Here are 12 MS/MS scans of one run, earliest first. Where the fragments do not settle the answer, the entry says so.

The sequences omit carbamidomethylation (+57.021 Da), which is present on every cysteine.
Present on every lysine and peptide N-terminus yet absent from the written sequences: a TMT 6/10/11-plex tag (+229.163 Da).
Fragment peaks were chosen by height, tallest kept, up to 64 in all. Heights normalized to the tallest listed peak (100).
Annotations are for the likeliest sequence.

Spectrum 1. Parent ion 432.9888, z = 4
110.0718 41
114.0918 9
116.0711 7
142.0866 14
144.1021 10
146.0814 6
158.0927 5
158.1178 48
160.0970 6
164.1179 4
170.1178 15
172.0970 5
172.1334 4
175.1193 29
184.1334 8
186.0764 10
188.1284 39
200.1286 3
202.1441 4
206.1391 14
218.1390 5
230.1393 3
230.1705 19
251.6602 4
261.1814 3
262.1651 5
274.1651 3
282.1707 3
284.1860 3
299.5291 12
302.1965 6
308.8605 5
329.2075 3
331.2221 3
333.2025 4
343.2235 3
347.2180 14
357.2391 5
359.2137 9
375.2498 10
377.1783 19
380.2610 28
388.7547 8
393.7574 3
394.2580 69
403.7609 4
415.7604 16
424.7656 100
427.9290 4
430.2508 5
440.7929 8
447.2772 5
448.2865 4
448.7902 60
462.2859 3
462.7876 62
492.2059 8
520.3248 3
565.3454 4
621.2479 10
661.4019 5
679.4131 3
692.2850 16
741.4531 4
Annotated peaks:
  394.2580 b3^2
  462.7876 b4^2
  110.0718 immonium H
  175.1193 y1
  377.1783 y3
  230.1705 cleaved tag
  692.2850 y6
  621.2479 y5
  359.2137 b1
  492.2059 y4
  430.2508 b2
  158.0927 y1-NH3
  308.8605 b4^3
  331.2221 a1
Best hit: EAKHIAEDSDR (99%)

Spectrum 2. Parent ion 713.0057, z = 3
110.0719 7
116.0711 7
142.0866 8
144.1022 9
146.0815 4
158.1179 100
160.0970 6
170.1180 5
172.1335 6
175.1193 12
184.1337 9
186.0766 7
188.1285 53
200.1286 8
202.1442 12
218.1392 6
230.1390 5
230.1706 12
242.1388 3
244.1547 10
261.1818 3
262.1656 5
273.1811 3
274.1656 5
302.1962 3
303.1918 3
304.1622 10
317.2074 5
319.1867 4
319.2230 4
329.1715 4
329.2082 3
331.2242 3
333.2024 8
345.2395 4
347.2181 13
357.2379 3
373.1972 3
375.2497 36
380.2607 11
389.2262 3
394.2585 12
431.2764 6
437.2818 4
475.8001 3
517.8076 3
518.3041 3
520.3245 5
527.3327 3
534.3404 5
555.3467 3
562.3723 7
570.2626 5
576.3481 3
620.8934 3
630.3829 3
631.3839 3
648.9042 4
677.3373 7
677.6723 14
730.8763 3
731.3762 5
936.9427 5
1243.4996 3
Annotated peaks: none
Best hit: unassigned

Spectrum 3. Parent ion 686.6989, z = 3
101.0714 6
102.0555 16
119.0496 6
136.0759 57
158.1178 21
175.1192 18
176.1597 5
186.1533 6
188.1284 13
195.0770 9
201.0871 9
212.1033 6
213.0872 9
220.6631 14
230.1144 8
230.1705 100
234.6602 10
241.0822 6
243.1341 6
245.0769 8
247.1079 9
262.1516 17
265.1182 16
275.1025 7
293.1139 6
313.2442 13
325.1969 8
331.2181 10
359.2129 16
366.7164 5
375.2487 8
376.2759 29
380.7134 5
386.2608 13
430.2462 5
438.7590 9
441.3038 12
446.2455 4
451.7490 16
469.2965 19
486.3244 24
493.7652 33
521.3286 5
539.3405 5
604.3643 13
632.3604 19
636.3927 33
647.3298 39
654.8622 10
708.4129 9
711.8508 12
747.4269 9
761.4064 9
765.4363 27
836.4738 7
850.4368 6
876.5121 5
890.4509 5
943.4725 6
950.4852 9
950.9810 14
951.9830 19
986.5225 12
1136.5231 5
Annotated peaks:
  230.1705 cleaved tag
  136.0759 immonium Y
  647.3298 b7^2
  636.3927 y3
  376.2759 y1
  765.4363 y4
  102.0555 immonium E
  359.2129 b1
  711.8508 b8^2
  331.2181 a1
  747.4269 y4-H2O
  101.0714 immonium Q
  850.4368 y10^2
  521.3286 y2-H2O
  539.3405 y2
  446.2455 b2
Best hit: ESCSQKDEPYK (99%)

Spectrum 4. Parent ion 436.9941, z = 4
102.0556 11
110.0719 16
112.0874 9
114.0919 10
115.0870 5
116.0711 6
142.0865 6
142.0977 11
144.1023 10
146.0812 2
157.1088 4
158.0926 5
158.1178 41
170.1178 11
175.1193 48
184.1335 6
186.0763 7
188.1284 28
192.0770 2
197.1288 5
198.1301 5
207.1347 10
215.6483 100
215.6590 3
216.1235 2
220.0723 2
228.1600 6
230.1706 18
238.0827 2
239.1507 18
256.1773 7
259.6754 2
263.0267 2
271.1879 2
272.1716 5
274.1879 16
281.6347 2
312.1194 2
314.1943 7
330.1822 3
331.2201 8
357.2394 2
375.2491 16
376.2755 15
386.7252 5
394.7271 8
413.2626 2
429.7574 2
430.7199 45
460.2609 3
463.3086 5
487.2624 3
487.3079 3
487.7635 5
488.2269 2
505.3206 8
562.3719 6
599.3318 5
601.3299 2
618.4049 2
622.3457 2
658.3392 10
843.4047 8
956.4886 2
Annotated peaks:
  215.6483 y3^2
  175.1193 y1
  430.7199 b5^2
  230.1706 cleaved tag
  102.0556 immonium E
  144.1023 y3^3
  207.1347 y3-NH3^2
  658.3392 b10^2
  112.0874 immonium R-NH3
  843.4047 b5-NH3
  331.2201 b1
  314.1943 y2-NH3
  256.1773 int(VR)
  599.3318 b3-NH3
  386.7252 y7^2
  158.0926 y1-NH3
  157.1088 y1-H2O
  330.1822 y6^2
  460.2609 b2
  487.2624 b6^2
  956.4886 b6-NH3
  413.2626 y3-NH3
Best hit: TEREDILGGDVRR (99%)

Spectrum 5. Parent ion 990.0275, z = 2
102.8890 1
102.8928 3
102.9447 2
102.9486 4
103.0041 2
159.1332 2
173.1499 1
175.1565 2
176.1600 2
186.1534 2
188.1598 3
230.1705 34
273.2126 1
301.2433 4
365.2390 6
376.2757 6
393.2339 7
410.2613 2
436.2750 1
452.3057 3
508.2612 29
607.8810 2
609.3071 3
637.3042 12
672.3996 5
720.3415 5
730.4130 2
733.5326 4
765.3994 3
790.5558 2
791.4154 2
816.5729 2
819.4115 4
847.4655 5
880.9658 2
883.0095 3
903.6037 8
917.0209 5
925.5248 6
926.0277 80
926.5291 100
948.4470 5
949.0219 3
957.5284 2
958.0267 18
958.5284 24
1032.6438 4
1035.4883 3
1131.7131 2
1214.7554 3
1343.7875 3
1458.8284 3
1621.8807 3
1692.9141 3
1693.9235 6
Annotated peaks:
  230.1705 cleaved tag
  508.2612 b2
  958.5284 parent-CH4SO^2 isotope
  958.0267 parent-CH4SO^2
  637.3042 b3
  903.6037 y4-CH4SO
  393.2339 b1
  365.2390 a1
  376.2757 y1
  720.3415 b4-CH4SO
  948.4470 b6-CH4SO
  733.5326 y2
  819.4115 b5-CH4SO
  1032.6438 y5-CH4SO
  609.3071 a3
  1035.4883 b7-CH4SO
  816.5729 y3-CH4SO
  1131.7131 y6-CH4SO
Best hit: YDEM(+15.99)VESM(+15.99)KK (90%)

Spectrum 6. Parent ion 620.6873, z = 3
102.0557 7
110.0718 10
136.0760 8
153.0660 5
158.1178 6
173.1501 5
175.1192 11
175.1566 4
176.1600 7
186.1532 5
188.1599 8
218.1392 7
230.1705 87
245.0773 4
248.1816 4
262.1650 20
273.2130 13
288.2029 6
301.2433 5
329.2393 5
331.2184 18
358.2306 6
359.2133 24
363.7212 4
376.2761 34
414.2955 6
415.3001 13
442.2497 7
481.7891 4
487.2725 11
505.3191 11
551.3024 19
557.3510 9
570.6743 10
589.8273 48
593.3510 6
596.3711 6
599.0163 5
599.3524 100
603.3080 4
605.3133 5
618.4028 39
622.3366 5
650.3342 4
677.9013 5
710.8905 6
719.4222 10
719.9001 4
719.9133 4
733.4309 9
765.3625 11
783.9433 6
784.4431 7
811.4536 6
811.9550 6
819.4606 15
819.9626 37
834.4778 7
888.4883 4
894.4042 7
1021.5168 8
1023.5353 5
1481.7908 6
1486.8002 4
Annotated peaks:
  599.3524 parent-CH4SO^3
  230.1705 cleaved tag
  618.4028 y3
  376.2761 y1
  359.2133 b1
  331.2184 a1
  505.3191 y2
  733.4309 y4
  136.0760 immonium Y
  102.0557 immonium E
  442.2497 b2-CH4SO
  834.4778 y5
  596.3711 y6^2
  677.9013 y7^2
  605.3133 b3-CH4SO
Best hit: EM(+15.99)YKTDLEK (99%)

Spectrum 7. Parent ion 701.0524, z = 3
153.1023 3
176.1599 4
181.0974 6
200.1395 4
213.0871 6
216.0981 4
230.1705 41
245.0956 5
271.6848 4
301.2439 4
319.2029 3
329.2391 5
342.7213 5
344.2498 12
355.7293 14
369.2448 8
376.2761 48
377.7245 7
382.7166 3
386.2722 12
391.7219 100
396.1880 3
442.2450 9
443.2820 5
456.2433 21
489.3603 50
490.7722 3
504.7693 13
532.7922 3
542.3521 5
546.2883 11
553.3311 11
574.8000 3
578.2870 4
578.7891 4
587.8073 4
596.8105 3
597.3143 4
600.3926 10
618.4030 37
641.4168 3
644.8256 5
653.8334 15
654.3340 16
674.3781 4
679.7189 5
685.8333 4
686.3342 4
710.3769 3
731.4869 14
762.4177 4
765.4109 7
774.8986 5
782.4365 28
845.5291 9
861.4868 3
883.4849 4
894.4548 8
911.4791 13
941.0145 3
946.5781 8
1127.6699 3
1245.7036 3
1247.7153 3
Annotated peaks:
  391.7219 b5^2
  489.3603 y2
  376.2761 y1
  230.1705 cleaved tag
  618.4030 y3
  782.4365 b5
  456.2433 b6^2
  731.4869 y4
  911.4791 b6
  504.7693 b7^2
  386.2722 b1
  553.3311 b3-NH3
  600.3926 y3-H2O
  845.5291 y5
  894.4548 b6-NH3
  946.5781 y6
  765.4109 b5-NH3
  213.0871 int(PD)
  245.0956 int(PM(+15.99))
  679.7189 parent-CH4SO^3
  578.7891 b8^2 isotope
  883.4849 a6
  216.0981 int(TN)
  686.3342 b10^2 isotope
  578.2870 b8^2
  685.8333 b10^2
  382.7166 b5-H2O^2
Best hit: RPSPDEPM(+15.99)TNLELK (99%)
Likely interfering peptide: VNVVEQEK (2+, m/z 701.92): b2 443.2820, b3 542.3521, b4 641.4168, y4 762.4177, y5 861.4868

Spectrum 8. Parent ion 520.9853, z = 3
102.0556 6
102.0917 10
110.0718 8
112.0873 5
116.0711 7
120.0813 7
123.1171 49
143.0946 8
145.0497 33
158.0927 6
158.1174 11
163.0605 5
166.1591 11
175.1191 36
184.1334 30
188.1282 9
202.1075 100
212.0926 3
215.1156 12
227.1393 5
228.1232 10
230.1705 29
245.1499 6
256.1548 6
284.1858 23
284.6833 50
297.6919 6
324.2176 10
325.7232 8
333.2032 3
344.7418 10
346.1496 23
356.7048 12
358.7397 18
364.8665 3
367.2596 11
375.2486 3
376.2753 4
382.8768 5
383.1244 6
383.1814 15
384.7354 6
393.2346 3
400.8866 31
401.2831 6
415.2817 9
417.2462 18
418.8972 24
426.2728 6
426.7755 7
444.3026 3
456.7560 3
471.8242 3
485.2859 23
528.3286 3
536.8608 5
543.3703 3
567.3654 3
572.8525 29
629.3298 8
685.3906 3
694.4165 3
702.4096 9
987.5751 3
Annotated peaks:
  175.1191 y1
  572.8525 b6^2
  230.1705 cleaved tag
  417.2462 y3
  358.7397 b2^2
  415.2817 b3^2
  158.0927 y1-NH3
  102.0556 immonium E
  112.0873 immonium R-NH3
  471.8242 b4^2
Best hit: KELLSDLER (90%)

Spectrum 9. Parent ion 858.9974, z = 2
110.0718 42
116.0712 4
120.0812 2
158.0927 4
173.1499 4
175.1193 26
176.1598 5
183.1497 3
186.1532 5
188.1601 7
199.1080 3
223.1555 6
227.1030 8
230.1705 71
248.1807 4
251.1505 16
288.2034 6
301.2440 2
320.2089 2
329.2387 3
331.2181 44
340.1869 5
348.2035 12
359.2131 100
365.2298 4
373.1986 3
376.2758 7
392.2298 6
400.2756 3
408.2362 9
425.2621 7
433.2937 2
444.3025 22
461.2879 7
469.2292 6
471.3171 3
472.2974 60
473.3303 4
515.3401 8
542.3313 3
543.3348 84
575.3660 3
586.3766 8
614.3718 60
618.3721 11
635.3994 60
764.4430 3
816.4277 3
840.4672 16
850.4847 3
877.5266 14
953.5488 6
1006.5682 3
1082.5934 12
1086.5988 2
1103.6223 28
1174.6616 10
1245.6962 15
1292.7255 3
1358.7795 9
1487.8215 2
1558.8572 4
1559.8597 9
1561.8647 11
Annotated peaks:
  359.2131 b1
  543.3348 b3
  230.1705 cleaved tag
  472.2974 b2
  635.3994 y5
  614.3718 b4
  331.2181 a1
  110.0718 immonium H
  1103.6223 y9
  175.1193 y1
  444.3025 a2
  251.1505 int(LH)
  840.4672 b6
  1245.6962 y11
  877.5266 y7
  1082.5934 b8
  348.2035 int(PLH)
  618.3721 y5-NH3
  1174.6616 y10
  1358.7795 y12
  408.2362 y3-NH3
  227.1030 int(PE)
  515.3401 a3
  586.3766 a4
  461.2879 int(PLHL)
  425.2621 y3
  223.1555 int(LH-CO)
  953.5488 b7
  288.2034 y2
  469.2292 int(PELE)
  340.1869 int(PEL)
  158.0927 y1-NH3
  199.1080 int(PE-CO)
  764.4430 y6
  850.4847 parent-NH3^2
  1292.7255 b10
  1006.5682 y8
  1086.5988 y9-NH3
Best hit: EIAAPELEPLHLR (99%)

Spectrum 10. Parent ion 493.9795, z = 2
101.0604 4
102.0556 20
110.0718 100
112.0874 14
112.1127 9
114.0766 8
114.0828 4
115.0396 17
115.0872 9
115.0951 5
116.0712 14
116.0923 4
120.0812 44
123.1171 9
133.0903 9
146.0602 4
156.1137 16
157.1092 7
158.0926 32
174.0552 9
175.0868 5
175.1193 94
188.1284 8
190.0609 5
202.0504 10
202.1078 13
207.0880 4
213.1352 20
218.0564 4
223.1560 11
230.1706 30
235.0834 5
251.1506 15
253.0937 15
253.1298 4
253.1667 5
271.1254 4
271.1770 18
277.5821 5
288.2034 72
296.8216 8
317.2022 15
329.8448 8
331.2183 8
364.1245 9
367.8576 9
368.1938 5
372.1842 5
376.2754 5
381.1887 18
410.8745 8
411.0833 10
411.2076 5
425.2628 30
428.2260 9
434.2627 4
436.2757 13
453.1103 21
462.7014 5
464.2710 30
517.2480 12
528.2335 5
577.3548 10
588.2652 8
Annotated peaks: none
Best hit: unknown

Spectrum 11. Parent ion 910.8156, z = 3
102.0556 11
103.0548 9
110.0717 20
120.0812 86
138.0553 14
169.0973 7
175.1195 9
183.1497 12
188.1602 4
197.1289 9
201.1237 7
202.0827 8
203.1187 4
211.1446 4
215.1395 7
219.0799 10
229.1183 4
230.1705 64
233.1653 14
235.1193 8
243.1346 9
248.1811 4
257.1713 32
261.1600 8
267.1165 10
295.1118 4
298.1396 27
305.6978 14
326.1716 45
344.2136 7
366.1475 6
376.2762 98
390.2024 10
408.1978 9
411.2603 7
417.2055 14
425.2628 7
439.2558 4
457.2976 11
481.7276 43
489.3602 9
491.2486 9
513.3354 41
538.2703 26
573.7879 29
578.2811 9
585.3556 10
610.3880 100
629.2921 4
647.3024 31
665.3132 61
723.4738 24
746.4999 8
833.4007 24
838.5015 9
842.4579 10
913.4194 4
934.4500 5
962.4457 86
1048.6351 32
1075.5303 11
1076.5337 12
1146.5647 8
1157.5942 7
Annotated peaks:
  610.3880 y3
  376.2762 y1
  120.0812 immonium F
  962.4457 b7
  230.1705 cleaved tag
  665.3132 b4
  326.1716 int(PLD)
  513.3354 y2
  257.1713 y2^2
  1048.6351 y7
  647.3024 b4-H2O
  298.1396 int(PAE)
  833.4007 b6
  723.4738 y4
  110.0717 immonium H
  233.1653 int(FL-CO)
  305.6978 y3^2
  1076.5337 b8 isotope
  183.1497 int(PL-CO)
  1075.5303 b8
  102.0556 immonium E
  390.2024 b1
  219.0799 int(AM(+15.99))
  267.1165 int(M(+15.99)F-CO)
  491.2486 b2
  243.1346 int(EI)
  838.5015 y5
  408.1978 int(M(+15.99)FL)
  578.2811 b3
  1146.5647 b9
  261.1600 int(FL)
  235.1193 int(PH)
  215.1395 int(EI-CO)
  169.0973 int(PA)
  201.1237 int(LD-CO)
  366.1475 int(AM(+15.99)F)
  934.4500 a7
  211.1446 int(PL)
  229.1183 int(LD)
  295.1118 int(M(+15.99)F)
  439.2558 int(PLDL)
Best hit: CTSSPAEIAM(+15.99)FLEPLDLPHK (99%)

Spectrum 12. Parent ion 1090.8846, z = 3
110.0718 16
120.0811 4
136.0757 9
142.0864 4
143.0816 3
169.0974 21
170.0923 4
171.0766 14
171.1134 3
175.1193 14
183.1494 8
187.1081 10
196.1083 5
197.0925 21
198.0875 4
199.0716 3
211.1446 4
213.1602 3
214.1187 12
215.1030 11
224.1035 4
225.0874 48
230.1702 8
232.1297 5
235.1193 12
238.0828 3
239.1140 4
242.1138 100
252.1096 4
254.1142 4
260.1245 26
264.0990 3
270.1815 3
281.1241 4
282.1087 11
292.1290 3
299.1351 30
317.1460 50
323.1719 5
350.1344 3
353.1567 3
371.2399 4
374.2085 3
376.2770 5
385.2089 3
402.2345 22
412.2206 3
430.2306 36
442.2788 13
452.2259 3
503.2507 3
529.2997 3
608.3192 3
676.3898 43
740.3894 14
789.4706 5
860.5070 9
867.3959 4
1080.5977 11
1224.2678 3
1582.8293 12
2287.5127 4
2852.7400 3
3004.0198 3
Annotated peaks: none
Best hit: no peptide assigned

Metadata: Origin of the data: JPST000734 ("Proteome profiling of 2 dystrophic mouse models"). Taxon: Mus musculus. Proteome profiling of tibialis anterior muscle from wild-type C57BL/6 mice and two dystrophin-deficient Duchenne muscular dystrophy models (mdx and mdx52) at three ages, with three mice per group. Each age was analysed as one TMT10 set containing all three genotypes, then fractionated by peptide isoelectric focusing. Recorded for this sample: strain: C57BL/6 background; material: tibialis anterior muscle; health: mixed: healthy and Duchenne muscular dystrophy models; time: 16 weeks of age; multiplexed genotypes: wild type, mdx, mdx52 (3 mice each); fraction: IEF fraction 63. Cleaved with trypsin. The peptide ions were fragmented by HCD; the mass spectrometer was Q Exactive.